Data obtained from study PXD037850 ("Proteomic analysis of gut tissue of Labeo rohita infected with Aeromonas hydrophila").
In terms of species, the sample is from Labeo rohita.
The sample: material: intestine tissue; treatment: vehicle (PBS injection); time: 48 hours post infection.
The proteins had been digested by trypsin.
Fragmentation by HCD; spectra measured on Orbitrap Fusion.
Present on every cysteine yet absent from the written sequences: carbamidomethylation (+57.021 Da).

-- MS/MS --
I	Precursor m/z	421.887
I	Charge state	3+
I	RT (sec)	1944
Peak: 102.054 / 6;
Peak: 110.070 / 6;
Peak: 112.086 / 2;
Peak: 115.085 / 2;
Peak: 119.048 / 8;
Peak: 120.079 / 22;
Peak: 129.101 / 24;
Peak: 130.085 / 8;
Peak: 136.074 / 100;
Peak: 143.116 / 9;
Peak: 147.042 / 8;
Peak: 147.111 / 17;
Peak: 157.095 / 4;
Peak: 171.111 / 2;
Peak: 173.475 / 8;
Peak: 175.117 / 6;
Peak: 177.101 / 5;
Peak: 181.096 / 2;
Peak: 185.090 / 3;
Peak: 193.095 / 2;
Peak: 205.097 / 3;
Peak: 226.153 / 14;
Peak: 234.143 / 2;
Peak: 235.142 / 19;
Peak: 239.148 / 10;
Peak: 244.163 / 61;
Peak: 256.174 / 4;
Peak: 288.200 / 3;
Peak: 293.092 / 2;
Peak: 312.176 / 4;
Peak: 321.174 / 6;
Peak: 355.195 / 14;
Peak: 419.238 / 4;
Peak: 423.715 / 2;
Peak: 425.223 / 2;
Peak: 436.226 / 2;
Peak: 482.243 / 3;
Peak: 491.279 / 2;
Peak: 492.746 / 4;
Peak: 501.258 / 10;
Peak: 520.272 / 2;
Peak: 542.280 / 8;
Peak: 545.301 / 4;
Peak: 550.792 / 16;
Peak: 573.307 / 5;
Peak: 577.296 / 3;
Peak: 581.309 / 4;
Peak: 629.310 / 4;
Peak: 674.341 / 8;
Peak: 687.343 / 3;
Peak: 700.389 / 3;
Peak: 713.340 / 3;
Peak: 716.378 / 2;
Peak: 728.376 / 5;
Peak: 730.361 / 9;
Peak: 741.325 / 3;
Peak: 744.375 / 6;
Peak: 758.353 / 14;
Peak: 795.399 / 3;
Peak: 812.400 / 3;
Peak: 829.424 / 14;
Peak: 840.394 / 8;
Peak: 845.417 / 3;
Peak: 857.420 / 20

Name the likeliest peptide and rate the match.
  YVRPGNGFEPK (0.99)

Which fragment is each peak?
102.05 is immonium E, 112.09 is immonium R-NH3, 120.08 is immonium F, 129.10 is y1-H2O, 130.09 is y1-NH3, 136.07 is immonium Y, 147.11 is y1, 177.10 is internal GF-CO, 205.10 is internal GF, 226.15 is y2-H2O, 235.14 is a2, 244.16 is y2, 256.17 is internal VR, 355.20 is y3-H2O, 419.24 is b3, 425.22 is internal RPGN, 492.75 is y9-NH3++, 501.26 is y9++, 520.27 is y4, 542.28 is y10-NH3++, 550.79 is y10++, 573.31 is b5, 577.30 is y5, 687.34 is b6, 716.38 is a7, 744.38 is b7, 845.42 is y8

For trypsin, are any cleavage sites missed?
No missed cleavages.

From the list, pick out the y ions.
y1, y2, y4, y5, y8, y9 and y10.

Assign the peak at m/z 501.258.
m/z 501.258 is y9++: the last 9 residues (RPGNGFEPK), charge 2+.